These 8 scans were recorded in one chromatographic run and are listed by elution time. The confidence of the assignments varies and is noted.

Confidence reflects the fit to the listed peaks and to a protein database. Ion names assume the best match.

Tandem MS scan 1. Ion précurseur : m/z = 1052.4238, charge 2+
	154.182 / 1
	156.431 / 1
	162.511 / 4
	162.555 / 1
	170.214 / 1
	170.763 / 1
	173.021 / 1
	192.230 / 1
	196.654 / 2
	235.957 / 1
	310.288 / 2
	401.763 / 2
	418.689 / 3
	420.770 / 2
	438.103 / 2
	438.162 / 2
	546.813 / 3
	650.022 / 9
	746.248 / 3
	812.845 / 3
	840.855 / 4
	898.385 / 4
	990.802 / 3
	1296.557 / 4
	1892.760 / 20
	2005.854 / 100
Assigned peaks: -
Peptide: none found

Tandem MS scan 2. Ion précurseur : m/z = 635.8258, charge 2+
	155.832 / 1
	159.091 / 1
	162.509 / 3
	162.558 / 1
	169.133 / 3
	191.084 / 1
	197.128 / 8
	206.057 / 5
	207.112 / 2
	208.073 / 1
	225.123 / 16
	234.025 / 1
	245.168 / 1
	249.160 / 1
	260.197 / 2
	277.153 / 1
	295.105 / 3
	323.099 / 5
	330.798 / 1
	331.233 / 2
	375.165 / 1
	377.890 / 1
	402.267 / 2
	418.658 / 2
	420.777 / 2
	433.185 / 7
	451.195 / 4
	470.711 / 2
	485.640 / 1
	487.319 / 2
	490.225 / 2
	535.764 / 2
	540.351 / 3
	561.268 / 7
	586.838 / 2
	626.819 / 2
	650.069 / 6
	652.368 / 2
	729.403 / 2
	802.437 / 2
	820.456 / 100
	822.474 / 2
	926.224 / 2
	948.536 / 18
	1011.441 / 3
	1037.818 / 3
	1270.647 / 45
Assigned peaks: -
Peptide: none found

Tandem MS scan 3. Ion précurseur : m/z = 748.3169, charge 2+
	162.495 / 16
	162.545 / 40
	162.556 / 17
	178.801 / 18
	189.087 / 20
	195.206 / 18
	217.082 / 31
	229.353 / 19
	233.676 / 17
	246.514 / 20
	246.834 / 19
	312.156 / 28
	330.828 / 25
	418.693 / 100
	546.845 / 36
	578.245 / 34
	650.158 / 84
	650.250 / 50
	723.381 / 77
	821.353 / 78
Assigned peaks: -
Peptide: no confident match

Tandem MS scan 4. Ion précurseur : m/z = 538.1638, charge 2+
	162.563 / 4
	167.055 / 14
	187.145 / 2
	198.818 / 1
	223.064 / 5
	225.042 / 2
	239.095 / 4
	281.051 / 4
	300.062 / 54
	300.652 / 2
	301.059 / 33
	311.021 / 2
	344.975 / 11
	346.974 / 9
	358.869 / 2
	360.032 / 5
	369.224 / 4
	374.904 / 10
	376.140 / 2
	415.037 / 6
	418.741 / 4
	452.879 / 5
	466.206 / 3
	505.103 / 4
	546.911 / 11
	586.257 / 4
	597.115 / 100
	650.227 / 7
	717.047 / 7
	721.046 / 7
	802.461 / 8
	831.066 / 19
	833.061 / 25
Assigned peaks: 466.206 [y4]
Peptide: FS[Phospho]QS[Phospho]GDM[Oxidation]K (prob. 45%); alternatively another sequence or form (prob. 55%)

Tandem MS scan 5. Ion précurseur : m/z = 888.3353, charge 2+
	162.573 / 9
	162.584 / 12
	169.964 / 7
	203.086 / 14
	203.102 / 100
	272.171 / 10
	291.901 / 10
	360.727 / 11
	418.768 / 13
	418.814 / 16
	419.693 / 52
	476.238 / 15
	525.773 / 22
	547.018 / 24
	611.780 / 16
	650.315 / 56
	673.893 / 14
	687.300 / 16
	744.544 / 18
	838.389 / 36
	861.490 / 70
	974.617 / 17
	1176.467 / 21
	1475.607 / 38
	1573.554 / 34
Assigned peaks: -
Peptide: no peptide assigned

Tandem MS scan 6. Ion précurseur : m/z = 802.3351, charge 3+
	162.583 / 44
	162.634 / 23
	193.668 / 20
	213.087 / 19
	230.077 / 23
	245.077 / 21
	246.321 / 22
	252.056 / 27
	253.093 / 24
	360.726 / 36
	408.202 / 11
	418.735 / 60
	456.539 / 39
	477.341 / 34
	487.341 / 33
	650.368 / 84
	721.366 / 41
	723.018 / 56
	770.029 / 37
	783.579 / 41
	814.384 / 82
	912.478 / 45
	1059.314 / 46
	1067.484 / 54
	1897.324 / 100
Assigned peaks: -
Peptide: not identified

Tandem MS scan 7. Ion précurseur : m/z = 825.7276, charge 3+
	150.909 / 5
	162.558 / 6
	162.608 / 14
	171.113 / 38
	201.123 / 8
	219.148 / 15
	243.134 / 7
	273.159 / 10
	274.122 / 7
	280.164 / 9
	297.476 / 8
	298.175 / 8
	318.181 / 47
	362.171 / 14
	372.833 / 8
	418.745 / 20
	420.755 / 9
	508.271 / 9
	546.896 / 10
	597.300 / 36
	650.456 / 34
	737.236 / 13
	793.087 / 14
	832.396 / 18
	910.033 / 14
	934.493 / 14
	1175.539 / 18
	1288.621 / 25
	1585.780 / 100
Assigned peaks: -
Peptide: unassigned

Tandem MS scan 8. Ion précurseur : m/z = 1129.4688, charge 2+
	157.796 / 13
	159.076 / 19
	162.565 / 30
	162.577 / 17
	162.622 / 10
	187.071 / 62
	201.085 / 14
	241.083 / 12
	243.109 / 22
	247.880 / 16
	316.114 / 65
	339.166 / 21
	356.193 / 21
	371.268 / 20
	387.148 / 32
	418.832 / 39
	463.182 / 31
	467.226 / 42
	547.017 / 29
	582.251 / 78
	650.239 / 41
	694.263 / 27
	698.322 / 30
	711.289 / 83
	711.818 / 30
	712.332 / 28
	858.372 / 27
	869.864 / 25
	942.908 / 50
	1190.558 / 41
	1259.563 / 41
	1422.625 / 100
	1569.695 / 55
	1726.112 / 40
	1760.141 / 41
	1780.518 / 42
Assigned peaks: 339.166 [b3], 467.226 [b4], 582.251 [b5], 711.289 [b6], 858.372 [b7], 1190.558 [b10], 694.263 [b6-NH3], 1259.563 [b11-H3PO4], 1422.625 [b12-H3PO4], 711.818 [b12-H3PO4²⁺], 1569.695 [b13-H3PO4], 942.908 [b16-H3PO4²⁺], 159.076 [int. GE-CO], 187.071 [int. GE], 201.085 [int. EA], 243.109 [int. NQ], 316.114 [int. GEE], 356.193 [int. INQ], 387.148 [int. GEEA], 463.182 [int. FGEE]
Peptide: [Gln->pyro-Glu]-QINQDEFKGFS[Phospho]YFGEEAVS (prob. 98%)
Bonds covered: 6 of 18 | Order not fixed by the main ion series: Q1-N3, K8-F10, S11-S19

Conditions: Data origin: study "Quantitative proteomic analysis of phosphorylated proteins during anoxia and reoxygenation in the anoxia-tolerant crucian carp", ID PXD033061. The sample material stems from Carassius carassius. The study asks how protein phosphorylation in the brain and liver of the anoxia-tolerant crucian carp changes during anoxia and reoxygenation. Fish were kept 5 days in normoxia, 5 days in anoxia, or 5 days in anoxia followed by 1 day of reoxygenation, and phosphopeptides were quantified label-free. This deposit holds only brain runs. Sample conditions: material: brain; extract: phosphopeptides (TiO2 enrichment). The digestion used trypsin. Run on Q Exactive.